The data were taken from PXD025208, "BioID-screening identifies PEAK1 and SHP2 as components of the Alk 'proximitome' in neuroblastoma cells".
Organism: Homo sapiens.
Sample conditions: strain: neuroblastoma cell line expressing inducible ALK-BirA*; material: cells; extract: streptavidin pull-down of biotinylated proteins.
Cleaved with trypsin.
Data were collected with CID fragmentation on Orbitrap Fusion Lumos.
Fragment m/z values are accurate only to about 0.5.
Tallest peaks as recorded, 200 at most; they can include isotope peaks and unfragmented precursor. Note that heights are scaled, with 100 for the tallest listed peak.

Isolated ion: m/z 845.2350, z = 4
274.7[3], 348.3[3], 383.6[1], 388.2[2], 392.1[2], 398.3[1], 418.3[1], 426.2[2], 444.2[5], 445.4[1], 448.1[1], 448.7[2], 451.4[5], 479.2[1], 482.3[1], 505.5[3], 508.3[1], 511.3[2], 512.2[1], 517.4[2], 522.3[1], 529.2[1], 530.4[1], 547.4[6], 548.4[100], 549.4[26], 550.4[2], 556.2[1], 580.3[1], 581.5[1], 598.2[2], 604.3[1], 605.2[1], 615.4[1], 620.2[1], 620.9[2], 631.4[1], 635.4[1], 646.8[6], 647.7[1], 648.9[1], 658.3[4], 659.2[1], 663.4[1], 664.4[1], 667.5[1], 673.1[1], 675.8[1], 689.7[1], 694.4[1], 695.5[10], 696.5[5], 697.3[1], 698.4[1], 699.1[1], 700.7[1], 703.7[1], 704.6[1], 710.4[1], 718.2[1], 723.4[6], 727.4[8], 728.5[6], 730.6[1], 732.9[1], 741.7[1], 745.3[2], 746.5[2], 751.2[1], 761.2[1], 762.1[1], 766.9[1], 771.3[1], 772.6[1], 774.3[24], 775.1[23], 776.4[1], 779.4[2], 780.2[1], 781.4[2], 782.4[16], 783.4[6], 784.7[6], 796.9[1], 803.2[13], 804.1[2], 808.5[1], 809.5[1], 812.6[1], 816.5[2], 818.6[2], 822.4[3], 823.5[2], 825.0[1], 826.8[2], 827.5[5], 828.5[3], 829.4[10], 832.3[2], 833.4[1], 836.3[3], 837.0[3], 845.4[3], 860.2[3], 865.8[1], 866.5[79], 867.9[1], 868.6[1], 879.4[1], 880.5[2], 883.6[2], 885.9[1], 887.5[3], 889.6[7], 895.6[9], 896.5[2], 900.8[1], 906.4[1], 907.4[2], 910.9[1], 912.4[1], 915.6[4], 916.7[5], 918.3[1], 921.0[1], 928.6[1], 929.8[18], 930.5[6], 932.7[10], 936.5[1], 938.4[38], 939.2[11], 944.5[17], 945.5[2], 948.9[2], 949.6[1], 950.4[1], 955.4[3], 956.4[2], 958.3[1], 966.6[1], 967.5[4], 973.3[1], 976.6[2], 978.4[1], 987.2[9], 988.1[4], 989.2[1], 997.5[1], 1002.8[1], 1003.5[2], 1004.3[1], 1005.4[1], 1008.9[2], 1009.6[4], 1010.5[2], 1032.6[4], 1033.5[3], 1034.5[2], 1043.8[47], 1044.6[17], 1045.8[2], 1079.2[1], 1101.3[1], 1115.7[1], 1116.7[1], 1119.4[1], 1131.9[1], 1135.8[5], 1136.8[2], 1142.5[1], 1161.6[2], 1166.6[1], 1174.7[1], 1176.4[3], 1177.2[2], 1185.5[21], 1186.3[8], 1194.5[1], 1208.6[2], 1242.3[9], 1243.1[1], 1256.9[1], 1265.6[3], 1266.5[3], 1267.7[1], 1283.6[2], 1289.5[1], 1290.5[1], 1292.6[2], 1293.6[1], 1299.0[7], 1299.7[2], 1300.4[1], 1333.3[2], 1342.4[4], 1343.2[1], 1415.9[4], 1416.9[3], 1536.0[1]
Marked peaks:
451.4: y1
548.4: y2
695.5: y3
348.3: y3^2
782.4: y4
895.6: y5
1009.6: y6
505.5: y6^2
547.4: b2
915.6: b6
774.3: b9^2
803.2: b10^2
929.8: b13^2
987.2: b14^2
1043.8: b15^2
1135.8: b17^2
1185.5: b18^2
1242.3: b19^2
1299.0: b20^2
1342.4: b21^2
1415.9: b22^2
549.4: y2 M+1
696.5: y3 M+1
783.4: y4 M+1
896.5: y5 M+1
1010.5: y6 M+1
Call: (tmtpro)-LEGPDVSLK(tmtpro)GPGVDLPSVNLSM(ox)PK(tmtpro) (very strong)
Molecular formula: C132[13C]21H256N30[15N]6O45S | Error: +0.3 ppm | Explained intensity: 41% | Cleavages seen: 14 of 23 | Protein match: Neuroblast differentiation-associated protein AHNAK (AHNAK, Q09666) | Protein positions: 5273-5296 | Observed mass: 3376.911 Da | Order not shown by the fragments: L1-E2, G3-V6, S7-K9, P11-V13, P16-S17